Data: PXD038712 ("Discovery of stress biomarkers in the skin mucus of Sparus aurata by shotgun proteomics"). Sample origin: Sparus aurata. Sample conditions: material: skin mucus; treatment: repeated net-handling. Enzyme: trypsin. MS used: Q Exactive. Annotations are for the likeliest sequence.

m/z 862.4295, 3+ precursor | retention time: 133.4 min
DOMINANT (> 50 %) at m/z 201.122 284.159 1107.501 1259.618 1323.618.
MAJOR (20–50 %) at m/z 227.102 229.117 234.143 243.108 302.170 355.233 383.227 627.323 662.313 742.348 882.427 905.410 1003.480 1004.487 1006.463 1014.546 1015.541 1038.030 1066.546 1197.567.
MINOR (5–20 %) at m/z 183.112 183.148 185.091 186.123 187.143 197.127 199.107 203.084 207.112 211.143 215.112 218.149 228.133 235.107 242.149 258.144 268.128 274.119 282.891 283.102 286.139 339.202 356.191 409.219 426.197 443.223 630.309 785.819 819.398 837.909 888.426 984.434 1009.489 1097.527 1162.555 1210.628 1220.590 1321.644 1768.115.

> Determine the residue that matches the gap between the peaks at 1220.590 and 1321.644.
It works out to 101.054, which fits threonine (T) (residue mass 101.048).

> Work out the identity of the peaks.
409.219: y3
627.323: y5
742.348: y6
905.410: y7
1006.463: y8
1107.501: y9
1220.590: y10
1321.644: y11
243.108: b3
356.191: b4
443.223: b5
1009.489: b11
426.197: b5-NH3
215.112: a3
242.149: internal GAL
268.128: internal SPT-H2O
286.139: internal SPT

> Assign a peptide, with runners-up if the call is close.
NGALSPSPTSPGPTTLTTYDFASFR, probability 90%

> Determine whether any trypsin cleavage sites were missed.
The peptide contains none.

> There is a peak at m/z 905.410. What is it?
mz=905.410; ion=y7; description=the last 7 residues (YDFASFR), charge 1+

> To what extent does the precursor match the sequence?
The m/z should be 862.4221 in theory, so the error is +8.6 ppm.